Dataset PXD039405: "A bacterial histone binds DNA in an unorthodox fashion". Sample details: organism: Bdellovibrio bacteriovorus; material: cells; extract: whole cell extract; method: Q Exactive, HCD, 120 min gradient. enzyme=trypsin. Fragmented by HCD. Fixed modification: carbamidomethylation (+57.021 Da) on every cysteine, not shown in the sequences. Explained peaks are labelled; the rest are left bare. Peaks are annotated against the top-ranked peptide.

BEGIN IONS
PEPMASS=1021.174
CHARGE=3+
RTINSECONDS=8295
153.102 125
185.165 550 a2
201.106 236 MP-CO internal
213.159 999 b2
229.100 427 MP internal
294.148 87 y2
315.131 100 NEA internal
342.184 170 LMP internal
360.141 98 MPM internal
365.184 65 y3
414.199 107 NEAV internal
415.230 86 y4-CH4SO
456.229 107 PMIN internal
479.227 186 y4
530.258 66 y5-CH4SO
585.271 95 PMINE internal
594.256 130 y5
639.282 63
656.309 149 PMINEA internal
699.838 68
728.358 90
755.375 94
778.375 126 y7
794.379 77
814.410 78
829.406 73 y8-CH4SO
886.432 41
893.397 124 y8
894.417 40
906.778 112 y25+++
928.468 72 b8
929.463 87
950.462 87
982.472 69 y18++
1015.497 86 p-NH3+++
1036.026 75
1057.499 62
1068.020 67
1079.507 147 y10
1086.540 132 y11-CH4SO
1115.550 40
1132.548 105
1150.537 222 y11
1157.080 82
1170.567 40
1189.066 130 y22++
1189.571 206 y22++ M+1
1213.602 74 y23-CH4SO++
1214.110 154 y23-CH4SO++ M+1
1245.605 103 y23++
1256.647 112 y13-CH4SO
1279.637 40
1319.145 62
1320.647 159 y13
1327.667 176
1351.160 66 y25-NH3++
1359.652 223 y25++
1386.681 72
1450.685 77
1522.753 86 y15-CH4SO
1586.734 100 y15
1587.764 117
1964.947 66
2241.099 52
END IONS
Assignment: VLMPMINEAVYTLHEGIASVDAIDNAM[Oxidation]K
Estimated confidence: 99%
Chemical formula: C133H217N33O43S3
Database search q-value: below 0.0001
Protein: 3-hydroxybutyryl-CoA dehydrogenase (Bd1850, Q6MM00)
Neutral mass: 3060.500 Da